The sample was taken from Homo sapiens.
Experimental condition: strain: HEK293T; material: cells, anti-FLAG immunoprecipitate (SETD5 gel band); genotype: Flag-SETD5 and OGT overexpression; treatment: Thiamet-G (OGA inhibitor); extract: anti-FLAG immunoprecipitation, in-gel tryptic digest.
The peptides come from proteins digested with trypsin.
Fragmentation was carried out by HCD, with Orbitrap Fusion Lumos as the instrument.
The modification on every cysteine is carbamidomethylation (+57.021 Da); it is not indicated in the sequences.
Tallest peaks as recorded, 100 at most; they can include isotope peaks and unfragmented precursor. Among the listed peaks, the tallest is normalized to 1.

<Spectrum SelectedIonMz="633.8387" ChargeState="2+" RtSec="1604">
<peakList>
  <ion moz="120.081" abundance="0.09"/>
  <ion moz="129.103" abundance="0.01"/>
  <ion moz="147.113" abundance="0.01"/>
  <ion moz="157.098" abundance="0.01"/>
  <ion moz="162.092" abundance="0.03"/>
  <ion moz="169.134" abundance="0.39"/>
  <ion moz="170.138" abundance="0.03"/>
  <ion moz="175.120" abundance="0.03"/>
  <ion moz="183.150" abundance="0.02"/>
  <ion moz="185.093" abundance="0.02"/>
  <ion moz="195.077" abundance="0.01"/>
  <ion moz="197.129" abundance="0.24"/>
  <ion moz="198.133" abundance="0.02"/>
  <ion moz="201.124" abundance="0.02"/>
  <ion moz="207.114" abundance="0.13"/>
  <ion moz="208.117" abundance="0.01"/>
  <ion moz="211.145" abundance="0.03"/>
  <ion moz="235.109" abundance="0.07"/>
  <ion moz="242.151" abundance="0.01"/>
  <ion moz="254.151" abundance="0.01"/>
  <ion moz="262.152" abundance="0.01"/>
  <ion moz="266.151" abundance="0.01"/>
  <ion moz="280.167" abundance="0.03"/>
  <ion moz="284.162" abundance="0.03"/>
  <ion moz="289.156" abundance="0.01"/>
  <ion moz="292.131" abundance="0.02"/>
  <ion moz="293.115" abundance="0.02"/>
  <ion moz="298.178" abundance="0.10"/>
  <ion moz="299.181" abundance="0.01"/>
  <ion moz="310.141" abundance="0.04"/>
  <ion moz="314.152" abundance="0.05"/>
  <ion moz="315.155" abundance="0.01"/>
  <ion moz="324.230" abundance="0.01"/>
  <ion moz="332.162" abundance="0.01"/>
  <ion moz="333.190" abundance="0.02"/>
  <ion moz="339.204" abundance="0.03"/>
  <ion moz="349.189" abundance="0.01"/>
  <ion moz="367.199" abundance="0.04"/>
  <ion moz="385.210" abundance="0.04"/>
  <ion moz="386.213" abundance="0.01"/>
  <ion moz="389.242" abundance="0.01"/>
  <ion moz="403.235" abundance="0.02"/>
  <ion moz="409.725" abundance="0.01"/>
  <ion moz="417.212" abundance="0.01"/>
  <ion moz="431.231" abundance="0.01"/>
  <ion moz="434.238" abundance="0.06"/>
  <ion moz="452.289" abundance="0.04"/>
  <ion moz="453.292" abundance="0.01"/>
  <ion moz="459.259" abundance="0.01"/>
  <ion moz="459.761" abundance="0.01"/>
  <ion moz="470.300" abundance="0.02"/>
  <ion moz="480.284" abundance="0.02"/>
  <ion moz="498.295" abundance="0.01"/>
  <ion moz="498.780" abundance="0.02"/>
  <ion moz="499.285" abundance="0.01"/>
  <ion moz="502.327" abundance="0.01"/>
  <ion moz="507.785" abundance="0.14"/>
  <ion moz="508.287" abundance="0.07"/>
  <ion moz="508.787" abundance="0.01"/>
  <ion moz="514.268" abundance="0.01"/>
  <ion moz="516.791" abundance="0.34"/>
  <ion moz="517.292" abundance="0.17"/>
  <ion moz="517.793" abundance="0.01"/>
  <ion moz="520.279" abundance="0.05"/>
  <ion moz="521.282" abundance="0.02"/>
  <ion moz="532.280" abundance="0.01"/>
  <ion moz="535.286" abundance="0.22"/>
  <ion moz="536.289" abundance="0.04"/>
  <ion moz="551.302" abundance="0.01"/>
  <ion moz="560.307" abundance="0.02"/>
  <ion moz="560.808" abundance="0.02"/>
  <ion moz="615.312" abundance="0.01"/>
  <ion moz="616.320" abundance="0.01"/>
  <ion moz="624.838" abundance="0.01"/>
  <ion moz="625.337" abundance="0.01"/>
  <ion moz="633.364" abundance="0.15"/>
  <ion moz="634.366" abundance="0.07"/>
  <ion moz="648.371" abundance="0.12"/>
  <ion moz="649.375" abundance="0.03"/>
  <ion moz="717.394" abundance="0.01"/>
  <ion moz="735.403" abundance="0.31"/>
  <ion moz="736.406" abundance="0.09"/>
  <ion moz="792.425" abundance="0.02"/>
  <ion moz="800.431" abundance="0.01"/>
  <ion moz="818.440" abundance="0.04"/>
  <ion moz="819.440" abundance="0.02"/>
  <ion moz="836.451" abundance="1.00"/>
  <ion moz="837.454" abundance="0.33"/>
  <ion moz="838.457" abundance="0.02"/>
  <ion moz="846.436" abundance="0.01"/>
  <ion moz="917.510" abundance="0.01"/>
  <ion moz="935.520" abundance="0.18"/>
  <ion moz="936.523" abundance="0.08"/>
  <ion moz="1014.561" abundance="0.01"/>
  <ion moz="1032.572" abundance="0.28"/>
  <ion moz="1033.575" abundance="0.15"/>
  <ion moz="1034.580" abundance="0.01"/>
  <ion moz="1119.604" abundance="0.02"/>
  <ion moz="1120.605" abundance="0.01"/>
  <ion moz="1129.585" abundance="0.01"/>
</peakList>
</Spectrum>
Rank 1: FSPVTSLTTASR
Assignment confidence: high
Chemical formula: C55H91N15O19
Monoisotopic mass: 1265.6616 Da
Error: +1.0 ppm
Bond coverage: 11 of 11
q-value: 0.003
Protein match: Histone-lysine N-methyltransferase SETD5 (SETD5, Q9C0A6)
What each peak is:
- y_8, 836.451
- int(PV-CO), 169.134
- y_10^2+, 516.791
- y_8 13C, 837.454
- y_7, 735.403
- y_10, 1032.572
- int(PV), 197.129
- y_5, 535.286
- y_9, 935.520
- y_10^2+ 13C, 517.292
- y_10 13C, 1033.575
- y_10-H2O^2+, 507.785
- a_2, 207.114
- y_6, 648.371
- int(PVT), 298.178
- immonium F, 120.081
- y_7 13C, 736.406
- y_9 13C, 936.523
- b_2, 235.109
- y_10-H2O^2+ 13C, 508.287
- y_4, 434.238
- b_3-H2O, 314.152
- y_5 13C, 536.289
- int(SPVT), 385.210
- y_8-H2O, 818.440
- int(PVT-H2O), 280.167
- y_6 13C, 649.375
- int(SPV), 284.162
- y_1, 175.120
- int(PV-CO) 13C, 170.138
- y_11^2+, 560.307
- y_11, 1119.604
- y_3, 333.190
- a_4, 403.235
- y_8 13C2, 838.457
- int(SP), 185.093
- int(VT), 201.124
- y_11^2+ 13C, 560.808
- y_8-H2O 13C, 819.440
- int(PV) 13C, 198.133
- int(PVTSL), 498.295
- y_2, 262.152
- parent-H2O^2+, 624.838
- b_4, 431.231
- b_3, 332.162
- y_10^2+ 13C2, 517.793
- y_7-H2O, 717.394
- y_9-H2O, 917.510
- int(SP-CO), 157.098
- y_11 13C, 1120.605
- b_5-H2O, 514.268
- y_9-H2O^2+, 459.259
- int(PVT) 13C, 299.181
- a_2 13C, 208.117
- y_10-H2O, 1014.561
- b_5, 532.280
- y_10 13C2, 1034.580
- b_3-H2O 13C, 315.155
- y_11-H2O^2+, 551.302
- y_9-H2O^2+ 13C, 459.761
- int(SPV-H2O), 266.151
- y_10-H2O^2+ 13C2, 508.787
- int(SPVT) 13C, 386.213
- y_4-NH3, 417.212
- parent-H2O^2+ 13C, 625.337
- y_8-H2O^2+, 409.725